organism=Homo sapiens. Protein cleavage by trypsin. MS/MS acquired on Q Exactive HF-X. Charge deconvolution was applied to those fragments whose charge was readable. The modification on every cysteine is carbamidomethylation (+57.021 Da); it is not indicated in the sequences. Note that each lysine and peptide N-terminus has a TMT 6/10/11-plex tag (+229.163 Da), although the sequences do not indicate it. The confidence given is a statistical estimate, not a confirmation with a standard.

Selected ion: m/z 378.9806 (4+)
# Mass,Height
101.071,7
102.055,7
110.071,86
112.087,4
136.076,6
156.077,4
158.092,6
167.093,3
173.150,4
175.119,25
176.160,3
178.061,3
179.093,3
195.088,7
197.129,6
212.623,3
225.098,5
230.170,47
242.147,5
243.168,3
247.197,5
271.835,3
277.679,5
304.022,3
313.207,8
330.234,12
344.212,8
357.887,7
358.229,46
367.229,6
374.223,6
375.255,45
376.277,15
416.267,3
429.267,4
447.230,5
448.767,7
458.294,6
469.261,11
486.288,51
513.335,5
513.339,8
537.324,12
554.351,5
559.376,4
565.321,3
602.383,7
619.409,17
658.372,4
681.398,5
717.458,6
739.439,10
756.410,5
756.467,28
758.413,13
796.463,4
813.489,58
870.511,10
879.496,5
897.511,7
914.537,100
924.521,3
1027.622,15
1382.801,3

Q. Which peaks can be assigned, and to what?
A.
175.119	y(1) +R
619.409	y(3) +SK
756.467	y(4) +H
813.489	y(5) +G
271.835	y(5) 3+
914.537	y(6) +T
1027.622	y(7) +L
358.229	b(1) +Q
486.288	b(2) +Q
158.092	y(1)-NH3
602.383	y(3)-NH3
796.463	y(5)-NH3
897.511	y(6)-NH3
448.767	y(6)-H2O 2+
469.261	b(2)-NH3
330.234	a(1)
458.294	a(2)
167.093	int GH-CO
195.088	int GH
225.098	int HS
101.071	immonium Q
110.071	immonium H
112.087	immonium R-NH3
230.170	intact tag

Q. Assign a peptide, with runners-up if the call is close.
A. QQLTGHSKR
Probability: 99%

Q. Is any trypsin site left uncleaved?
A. Count: 1. Location: after K8.